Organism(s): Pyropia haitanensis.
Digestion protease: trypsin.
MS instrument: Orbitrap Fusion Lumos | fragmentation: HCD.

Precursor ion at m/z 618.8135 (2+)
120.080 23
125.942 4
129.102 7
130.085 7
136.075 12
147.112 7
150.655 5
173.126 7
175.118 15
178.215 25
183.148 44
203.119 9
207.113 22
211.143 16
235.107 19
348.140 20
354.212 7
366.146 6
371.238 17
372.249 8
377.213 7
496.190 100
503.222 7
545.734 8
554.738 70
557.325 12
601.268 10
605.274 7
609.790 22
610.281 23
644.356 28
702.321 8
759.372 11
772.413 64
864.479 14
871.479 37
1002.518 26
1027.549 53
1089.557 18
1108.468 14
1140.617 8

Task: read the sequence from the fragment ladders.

Given a precursor m/z of 618.8135 and a charge of 2+, the neutral mass equals 1235.612 Da.

y series | from C-terminus | start H2O + H+ (19.018):
y1 175.118: +156.100 = R
y3 371.238: +196.120 = a mass that would fit P + V
y4 557.325: +186.087 = W
y5 644.356: +87.031 = S
y6 772.413: +128.057 = Q
y7 871.479: +99.066 = V
y8 1002.518: +131.039 = M
y9 1089.557: +87.039 = S
Last y -> MH+ (whole peptide): 147.06 = F

b ladder, starting at 1.007 for a proton, read from the N-terminus:
b2 235.107: +234.100 = a mass that would fit A + Y, or F + S, or H + P
b3 366.146: +131.039 = M

That gives FSMVQSW[gap 196.120]R; these steps do not settle the rest.

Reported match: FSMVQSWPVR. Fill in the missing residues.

PV accounts for the 196.120 gap (calc. 196.121).
The whole peptide comes to 1235.612 Da, against 1235.612 measured.

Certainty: 99%
Ions assigned: immonium F 120.080 | y1 175.118 | a2 207.113 | b2 235.107 | b3-H2O 348.140 | y3-NH3 354.212 | b3 366.146 | y3 371.238 | y4 557.325 | y5 644.356 | y6 772.413 | y7 871.479 | y8 1002.518 | y9 1089.557